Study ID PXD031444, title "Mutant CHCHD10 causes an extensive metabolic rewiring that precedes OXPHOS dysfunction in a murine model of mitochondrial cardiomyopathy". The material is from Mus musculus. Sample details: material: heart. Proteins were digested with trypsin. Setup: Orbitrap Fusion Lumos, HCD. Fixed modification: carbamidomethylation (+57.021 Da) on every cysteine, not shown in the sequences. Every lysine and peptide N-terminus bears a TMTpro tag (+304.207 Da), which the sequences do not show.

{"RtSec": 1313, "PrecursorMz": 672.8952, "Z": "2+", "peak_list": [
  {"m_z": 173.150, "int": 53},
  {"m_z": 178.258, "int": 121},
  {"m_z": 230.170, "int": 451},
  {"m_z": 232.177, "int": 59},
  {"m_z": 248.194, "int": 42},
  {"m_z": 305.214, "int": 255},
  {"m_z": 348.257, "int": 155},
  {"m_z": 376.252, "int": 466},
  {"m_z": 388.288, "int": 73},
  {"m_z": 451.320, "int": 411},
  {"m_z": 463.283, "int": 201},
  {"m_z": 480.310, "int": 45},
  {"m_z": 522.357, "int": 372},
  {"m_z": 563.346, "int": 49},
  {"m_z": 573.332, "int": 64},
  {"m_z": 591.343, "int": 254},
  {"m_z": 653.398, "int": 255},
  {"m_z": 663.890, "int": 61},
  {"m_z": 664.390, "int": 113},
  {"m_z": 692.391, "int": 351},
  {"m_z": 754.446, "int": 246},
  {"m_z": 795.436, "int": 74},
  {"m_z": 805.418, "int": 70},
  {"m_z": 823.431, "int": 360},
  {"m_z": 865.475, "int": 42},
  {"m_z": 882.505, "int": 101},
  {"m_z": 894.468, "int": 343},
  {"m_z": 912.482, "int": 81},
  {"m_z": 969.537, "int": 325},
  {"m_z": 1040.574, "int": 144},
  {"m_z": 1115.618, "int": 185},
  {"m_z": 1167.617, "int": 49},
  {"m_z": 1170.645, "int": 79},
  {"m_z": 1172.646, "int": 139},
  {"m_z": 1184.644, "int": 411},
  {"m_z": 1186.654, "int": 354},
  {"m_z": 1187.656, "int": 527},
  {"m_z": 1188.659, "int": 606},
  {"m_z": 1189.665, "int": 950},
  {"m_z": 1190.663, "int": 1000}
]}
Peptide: ASQTMAK [0.99]
Calculated monoisotopic mass: 1343.7728 Da | Precursor error: +2.3 ppm | Intensity explained: 45% | Cleavages seen: 6 of 6 | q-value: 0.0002 | Organism: Mus musculus | Measured neutral mass: 1343.776 Da | Order taken from the database: none
Peaks accounted for:
305.214  tag ion
348.257  a1
376.252  b1
451.320  y1
463.283  b2
522.357  y2
563.346  a3
573.332  b3-H2O
591.343  b3
653.398  y3
663.890  precursor-H2O(2+)
692.391  b4
754.446  y4
795.436  a5
805.418  b5-H2O
823.431  b5
865.475  y5-NH3
882.505  y5
894.468  b6
969.537  y6